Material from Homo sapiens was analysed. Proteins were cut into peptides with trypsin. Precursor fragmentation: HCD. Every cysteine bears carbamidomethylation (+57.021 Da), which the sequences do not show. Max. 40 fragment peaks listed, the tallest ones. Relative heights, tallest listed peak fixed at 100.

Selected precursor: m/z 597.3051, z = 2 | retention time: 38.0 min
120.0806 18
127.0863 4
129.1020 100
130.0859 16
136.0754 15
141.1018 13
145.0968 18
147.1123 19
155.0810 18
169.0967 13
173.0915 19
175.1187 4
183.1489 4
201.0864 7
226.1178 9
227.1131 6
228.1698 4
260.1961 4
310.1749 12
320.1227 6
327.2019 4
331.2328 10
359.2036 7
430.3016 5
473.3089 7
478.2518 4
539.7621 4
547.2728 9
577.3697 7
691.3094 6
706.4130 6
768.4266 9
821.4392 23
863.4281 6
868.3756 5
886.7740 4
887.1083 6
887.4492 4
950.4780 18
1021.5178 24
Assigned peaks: 147.1123 = y_1 +K, 260.1961 = y_2 +L, 331.2328 = y_3 +A, 430.3016 = y_4 +V, 577.3697 = y_5 +F, 706.4130 = y_6 +E, 821.4392 = y_7 +N(+0.98), 950.4780 = y_8 +E, 1021.5178 = y_9 +A, 173.0915 = b_2 +TA, 129.1020 = y_1-H2O, 130.0859 = y_1-NH3, 155.0810 = b_2-H2O, 226.1178 = b_3-H2O, 145.0968 = a_2, 201.0864 = int. AE, 120.0806 = Imm-F
Possible sequences:
#1 TAAEN(+0.98)EFVALK (prob. 99%)
Formula: C53H84N12O19
Mass error: -1.6 ppm
Bonds covered: 9 of 10
Precursor neutral mass: 1192.596 Da